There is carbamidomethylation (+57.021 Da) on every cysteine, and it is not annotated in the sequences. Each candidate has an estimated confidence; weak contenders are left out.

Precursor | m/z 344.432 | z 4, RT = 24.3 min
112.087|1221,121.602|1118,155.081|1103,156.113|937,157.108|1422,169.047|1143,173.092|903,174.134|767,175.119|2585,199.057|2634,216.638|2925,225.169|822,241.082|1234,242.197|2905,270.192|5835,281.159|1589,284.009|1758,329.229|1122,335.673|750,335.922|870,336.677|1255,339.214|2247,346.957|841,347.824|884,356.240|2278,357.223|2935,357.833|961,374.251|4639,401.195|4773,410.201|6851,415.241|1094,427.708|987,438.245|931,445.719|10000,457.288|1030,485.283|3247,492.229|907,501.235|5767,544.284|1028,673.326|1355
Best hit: RLSQAEEETRR
Assignment confidence: confident
Mods: none
Chemical formula: C54H95N21O21
Share of listed intensity explained: 70%
Source protein: Protein HEXIM2 (HEXIM2, Q96MH2)
Taxon: Homo sapiens
Stretches of unproven order: R1-L2, T9-R10
Labelled peaks: 445.719 is y7++ | 410.201 is y6++ | 270.192 is b2 | 501.235 is y8-NH3++ | 401.195 is y6-H2O++ | 485.283 is b4 | 357.223 is b3 | 216.638 is y3++ | 242.197 is a2 | 175.119 is y1 | 339.214 is b3-H2O | 281.159 is y4++ | 157.108 is y1-H2O | 673.326 is y5-NH3 | 336.677 is y5-H2O++ | 112.087 is imm. R-NH3 | 329.229 is a3 | 415.241 is y3-NH3 | 457.288 is a4 | 544.284 is y4-NH3

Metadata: Material from Homo sapiens was analysed. Protease: trypsin. The peptide ions were fragmented by HCD.